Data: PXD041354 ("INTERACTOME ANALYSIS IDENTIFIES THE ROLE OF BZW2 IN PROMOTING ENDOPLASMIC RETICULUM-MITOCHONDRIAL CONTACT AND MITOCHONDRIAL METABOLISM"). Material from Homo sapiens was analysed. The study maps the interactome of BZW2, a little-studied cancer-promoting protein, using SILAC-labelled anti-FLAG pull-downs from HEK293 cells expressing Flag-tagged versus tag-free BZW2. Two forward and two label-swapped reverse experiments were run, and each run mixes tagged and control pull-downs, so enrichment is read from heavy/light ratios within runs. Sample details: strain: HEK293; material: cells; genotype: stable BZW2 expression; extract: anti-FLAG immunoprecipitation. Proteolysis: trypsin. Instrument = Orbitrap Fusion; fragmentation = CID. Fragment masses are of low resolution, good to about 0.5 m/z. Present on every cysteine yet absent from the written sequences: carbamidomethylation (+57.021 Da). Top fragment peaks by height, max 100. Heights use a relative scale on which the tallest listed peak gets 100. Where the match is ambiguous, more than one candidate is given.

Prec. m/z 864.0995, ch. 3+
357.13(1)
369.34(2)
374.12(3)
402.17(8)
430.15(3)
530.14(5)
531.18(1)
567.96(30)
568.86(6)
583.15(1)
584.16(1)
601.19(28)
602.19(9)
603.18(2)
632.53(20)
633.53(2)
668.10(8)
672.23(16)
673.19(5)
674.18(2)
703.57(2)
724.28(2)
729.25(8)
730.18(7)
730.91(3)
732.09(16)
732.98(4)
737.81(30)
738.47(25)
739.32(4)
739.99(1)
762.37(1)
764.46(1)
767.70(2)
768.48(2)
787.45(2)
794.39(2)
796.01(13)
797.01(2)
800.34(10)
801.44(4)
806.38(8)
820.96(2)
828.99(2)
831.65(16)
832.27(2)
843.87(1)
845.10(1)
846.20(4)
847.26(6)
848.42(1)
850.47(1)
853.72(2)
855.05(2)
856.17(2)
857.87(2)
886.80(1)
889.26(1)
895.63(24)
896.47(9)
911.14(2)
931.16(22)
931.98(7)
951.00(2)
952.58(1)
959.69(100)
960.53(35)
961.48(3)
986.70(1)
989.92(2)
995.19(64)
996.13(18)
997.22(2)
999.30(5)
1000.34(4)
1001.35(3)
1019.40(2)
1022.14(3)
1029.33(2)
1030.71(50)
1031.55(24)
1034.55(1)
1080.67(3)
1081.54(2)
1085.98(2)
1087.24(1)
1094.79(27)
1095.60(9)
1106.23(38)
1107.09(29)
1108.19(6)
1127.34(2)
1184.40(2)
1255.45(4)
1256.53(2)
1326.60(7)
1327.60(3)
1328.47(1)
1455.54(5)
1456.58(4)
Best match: (+43.01)-MDLQAAGAQAQGAAEPSRGPPLPSAR
Match confidence: very likely
Calculated mass: 2589.2718 Da | Error: +1.9 ppm | Explained intensity: 47% | Bonds covered: 15 of 25 | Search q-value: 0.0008 | Species: Homo sapiens | Observed mass: 2589.277 Da | Residues the ladder does not order: D2-L3, P16-L22, P23-R26
Assignments: 430.15 y4; 567.96 y11++; 632.53 y12++; 668.10 y13++; 703.57 y14++; 732.09 y15++; 796.01 y16++; 831.65 y17++; 895.63 y18++; 931.16 y19++; 959.69 y20++; 995.19 y21++; 1030.71 y22++; 1094.79 y23++; 806.38 y25+++; 729.25 b15++